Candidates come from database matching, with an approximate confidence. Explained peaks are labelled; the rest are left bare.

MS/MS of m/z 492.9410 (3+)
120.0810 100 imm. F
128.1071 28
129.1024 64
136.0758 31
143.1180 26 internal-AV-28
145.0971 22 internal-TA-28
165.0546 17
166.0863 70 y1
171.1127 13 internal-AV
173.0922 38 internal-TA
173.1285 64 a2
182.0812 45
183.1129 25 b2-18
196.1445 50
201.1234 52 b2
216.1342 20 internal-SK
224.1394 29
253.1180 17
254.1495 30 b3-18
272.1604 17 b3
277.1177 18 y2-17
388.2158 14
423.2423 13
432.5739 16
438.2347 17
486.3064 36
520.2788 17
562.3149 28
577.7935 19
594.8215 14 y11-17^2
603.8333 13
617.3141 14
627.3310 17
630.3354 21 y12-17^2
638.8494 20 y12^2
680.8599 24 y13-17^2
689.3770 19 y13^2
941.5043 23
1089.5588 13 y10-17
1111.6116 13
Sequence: VTAVSKTKPSPSQF
Estimated probability: 90%
Modified residues: none
Precursor error: +1.9 ppm
Bonds covered: 4 of 13
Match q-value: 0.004
Protein match: Polyribonucleotide nucleotidyltransferase 1, mitochondrial (PNPT1, Q8TCS8)
Neutral mass: 1475.801 Da
Cleavage: one end was not made by the enzyme
Residues whose order the peaks leave open: V4-Q13

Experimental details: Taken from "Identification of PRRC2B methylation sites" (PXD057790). The specimen is from Homo sapiens. Conditions of this sample: strain: HEK 293T; extract: chymotrypsin digest. Cleavage enzyme: chymotrypsin. For these measurements the instrument was Q Exactive and fragmentation was done by HCD.